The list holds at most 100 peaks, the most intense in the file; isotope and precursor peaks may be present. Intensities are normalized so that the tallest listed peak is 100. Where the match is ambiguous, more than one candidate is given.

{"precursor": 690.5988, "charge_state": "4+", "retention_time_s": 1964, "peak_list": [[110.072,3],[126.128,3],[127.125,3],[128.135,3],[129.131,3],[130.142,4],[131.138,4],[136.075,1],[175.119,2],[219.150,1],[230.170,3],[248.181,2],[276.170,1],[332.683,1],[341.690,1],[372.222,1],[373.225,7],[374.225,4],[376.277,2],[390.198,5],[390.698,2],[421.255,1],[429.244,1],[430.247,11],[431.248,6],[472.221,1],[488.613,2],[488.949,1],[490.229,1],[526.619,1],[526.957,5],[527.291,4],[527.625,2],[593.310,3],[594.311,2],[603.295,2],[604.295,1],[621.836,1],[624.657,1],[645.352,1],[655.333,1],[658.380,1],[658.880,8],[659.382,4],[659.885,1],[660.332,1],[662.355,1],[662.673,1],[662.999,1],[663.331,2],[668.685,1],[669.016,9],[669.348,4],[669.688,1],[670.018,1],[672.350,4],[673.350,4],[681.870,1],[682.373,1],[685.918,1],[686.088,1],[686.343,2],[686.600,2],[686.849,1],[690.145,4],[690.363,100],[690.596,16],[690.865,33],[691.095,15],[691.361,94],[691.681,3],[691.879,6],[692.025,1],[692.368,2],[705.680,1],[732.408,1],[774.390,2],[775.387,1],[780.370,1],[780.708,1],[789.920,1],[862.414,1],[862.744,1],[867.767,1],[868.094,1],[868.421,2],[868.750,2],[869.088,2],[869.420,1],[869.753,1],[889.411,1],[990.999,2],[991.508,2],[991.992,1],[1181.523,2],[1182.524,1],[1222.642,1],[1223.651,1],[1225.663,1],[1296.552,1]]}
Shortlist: {"[TMT6plex]-YRDDIVK[TMT6plex]DDYEDESHVFR": 0.99}
Mods: a TMT 6/10/11-plex tag on the N-terminus and a TMT 6/10/11-plex tag on K7
Monoisotopic mass: 2758.3604 Da
Precursor error: +2.1 ppm
Intensity explained: 20%
Cleavages seen: 9 of 17
Protein: Intracellular hyaluronan-binding protein 4 (Habp4, A1L1K8)
Residues: 328-345
Protein's organism: Rattus norvegicus
Residues the ladder does not order: Y1-D3, I5-D8, Y10-E11, S14-H15, V16-F17
Peak annotations: imm. H = 110.072, reporter = 126.128, reporter = 127.125, reporter = 128.135, reporter = 129.131, reporter = 130.142, reporter = 131.138, imm. Y = 136.075, y1 = 175.119, cleaved tag = 230.170, b3^2+ = 332.683, b4^2+ = 390.198, b4^2+ iso1 = 390.698, y3 = 421.255, b8^3+ = 488.613, b8^3+ iso1 = 488.949, b9^3+ = 526.957, b9^3+ iso1 = 527.291, b9^3+ iso2 = 527.625, y5 = 645.352, b12^3+ = 662.673, p-18^4+ = 686.088, p-17^4+ = 686.343, p-17^4+ iso1 = 686.600, p-17^4+ iso2 = 686.849, p^4+ = 690.596, b13^3+ = 705.680, b8^2+ = 732.408, y6 = 774.390, y6 iso1 = 775.387, b15^3+ = 780.370, b15^3+ iso1 = 780.708, b9^2+ = 789.920, b17^3+ = 862.414, b17^3+ iso1 = 862.744, y7 = 889.411, y14^2+ = 990.999, y14^2+ iso1 = 991.508, y9 = 1181.523, y9 iso1 = 1182.524, y10 = 1296.552

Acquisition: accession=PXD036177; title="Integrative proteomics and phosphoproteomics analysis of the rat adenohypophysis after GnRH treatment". Material from Rattus norvegicus was analysed. Sample details: material: adenohypophysis; multiplexed conditions: negative control and GnRH (gonadorelin) treated. Proteolysis was carried out with trypsin. Spectra were recorded on Q Exactive HF using HCD fragmentation.